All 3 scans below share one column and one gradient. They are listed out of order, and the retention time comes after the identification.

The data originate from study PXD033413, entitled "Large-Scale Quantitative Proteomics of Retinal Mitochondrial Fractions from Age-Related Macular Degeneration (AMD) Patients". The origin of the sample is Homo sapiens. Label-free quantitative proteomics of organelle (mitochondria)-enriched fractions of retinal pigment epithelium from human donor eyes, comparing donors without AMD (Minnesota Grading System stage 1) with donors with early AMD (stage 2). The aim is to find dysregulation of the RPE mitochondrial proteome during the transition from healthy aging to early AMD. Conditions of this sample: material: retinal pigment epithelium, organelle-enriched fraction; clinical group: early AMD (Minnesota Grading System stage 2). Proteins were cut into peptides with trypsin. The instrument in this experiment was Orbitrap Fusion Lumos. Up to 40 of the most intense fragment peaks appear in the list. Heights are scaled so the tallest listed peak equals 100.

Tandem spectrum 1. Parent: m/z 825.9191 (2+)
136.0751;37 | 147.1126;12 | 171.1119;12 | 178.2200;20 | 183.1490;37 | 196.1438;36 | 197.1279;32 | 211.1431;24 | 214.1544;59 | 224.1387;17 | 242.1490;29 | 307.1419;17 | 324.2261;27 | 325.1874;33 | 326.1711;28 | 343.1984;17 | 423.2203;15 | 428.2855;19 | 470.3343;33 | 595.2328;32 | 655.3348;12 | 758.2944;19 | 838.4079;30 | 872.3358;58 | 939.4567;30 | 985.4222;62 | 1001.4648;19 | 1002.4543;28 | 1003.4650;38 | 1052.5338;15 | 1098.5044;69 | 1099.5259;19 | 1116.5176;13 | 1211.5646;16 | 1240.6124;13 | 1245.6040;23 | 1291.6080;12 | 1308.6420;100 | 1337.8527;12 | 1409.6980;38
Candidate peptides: {"QITPLLLNYC(+57.02)QC(+57.02)K": 0.99}
Peaks accounted for:
  136.0751 Y immonium
  147.1126 y1
  183.1490 PL-28 internal
  211.1431 PL internal
  214.1544 a2
  224.1387 b2-18
  242.1490 b2
  307.1419 y2
  324.2261 PLL internal
  325.1874 b3-18
  326.1711 b3-17
  343.1984 b3
  423.2203 b4-17
  595.2328 y4
  758.2944 y5
  872.3358 y6
  985.4222 y7
  1098.5044 y8
  1291.6080 y10-17
  1308.6420 y10
  1409.6980 y11
Recorded at 89.9 min

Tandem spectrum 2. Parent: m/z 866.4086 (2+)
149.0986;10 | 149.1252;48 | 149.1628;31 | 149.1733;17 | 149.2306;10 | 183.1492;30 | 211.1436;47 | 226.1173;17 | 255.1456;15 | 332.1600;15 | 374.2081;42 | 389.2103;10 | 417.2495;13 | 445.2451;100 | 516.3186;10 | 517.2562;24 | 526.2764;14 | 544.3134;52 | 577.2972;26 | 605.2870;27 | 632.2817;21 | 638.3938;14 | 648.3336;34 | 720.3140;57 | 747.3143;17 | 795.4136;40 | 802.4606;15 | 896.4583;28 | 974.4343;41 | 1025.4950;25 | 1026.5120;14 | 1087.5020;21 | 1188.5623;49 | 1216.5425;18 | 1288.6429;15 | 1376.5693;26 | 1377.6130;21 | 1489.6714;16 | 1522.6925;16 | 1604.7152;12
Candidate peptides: {"KNLC(+57.02)EININ(+0.98)DNMPR": 0.95}
Peaks accounted for:
  226.1173 b2-17
  255.1456 y2-17
  517.2562 y4
  632.2817 y5
  747.3143 y6
  974.4343 y8
  1087.5020 y9
  1216.5425 y10
  1376.5693 y11
  1489.6714 y12
Recorded at 53.9 min

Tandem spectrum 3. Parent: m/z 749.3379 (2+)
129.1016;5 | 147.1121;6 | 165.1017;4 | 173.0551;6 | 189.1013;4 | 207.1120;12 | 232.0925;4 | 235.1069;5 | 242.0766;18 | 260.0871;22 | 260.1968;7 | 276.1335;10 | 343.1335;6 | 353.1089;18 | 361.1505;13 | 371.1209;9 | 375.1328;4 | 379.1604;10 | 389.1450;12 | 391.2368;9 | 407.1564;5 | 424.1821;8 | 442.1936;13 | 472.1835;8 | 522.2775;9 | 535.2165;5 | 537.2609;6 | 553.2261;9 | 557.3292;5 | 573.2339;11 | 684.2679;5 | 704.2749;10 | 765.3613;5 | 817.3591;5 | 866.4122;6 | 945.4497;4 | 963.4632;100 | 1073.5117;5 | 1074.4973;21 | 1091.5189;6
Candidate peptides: {"N(+0.98)GSFQPTNEMMLK": 0.98}
Peaks accounted for:
  129.1016 y1-18
  147.1121 y1
  173.0551 b2
  207.1120 SF-28 internal
  232.0925 a3
  235.1069 SF internal
  242.0766 b3-18
  260.0871 b3
  260.1968 y2
  276.1335 FQ internal
  375.1328 NEM internal
  379.1604 a4
  389.1450 b4-18
  391.2368 y3
  407.1564 b4
  442.1936 PTNE internal
  522.2775 y4
  535.2165 b5
  537.2609 y9-18^2+
  573.2339 PTNEM internal
  704.2749 PTNEMM internal
  765.3613 y6
  866.4122 y7
  945.4497 y8-18
  963.4632 y8
  1073.5117 y9-18
  1074.4973 y9-17
  1091.5189 y9
Recorded at 79.7 min